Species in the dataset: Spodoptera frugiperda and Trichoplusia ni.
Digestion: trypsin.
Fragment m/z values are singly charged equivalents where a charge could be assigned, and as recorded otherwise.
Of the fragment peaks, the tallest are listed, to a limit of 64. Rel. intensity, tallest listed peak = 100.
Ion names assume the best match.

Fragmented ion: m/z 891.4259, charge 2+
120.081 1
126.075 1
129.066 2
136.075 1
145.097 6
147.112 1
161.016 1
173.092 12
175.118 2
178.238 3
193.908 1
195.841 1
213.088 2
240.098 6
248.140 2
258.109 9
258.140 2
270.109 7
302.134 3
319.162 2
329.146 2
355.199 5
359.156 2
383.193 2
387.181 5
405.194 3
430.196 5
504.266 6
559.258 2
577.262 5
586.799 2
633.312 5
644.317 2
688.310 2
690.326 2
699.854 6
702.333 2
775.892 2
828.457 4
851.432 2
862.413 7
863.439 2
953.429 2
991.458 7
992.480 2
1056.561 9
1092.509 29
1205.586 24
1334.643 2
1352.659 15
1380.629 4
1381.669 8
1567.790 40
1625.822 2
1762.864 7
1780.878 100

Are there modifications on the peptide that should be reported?
No, nothing to report.

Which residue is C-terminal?
Lysine, symbol K.

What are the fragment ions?
147.112 is y1 +K | 405.194 is y3 +EE | 504.266 is y4 +V | 633.312 is y5 +E | 862.413 is y7 +TQ | 991.458 is y8 +E | 1092.509 is y9 +T | 1205.586 is y10 +L | 1352.659 is y11 +F | 173.092 is b2 +TA | 302.134 is b3 +E | 430.196 is b4 +Q | 577.262 is b5 +F | 387.181 is y3-H2O | 1334.643 is y11-H2O | 559.258 is b5-H2O | 145.097 is a2 | 329.146 is int AEQ | 359.156 is int ETQ | 120.081 is immonium F

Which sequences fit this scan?
* TAEQFLTETQEVEEK, probability 99%

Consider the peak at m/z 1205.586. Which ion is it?
mz=1205.586; ion=y10; description=the last 10 residues (LTETQEVEEK), charge 1+

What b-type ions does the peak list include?
b2, b3, b4 and b5.

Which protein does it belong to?
Uncharacterized protein LOC113501861 isoform X1 (LOC113501861, A0A7E5WE51, Trichoplusia ni), residues 2715 to 2729.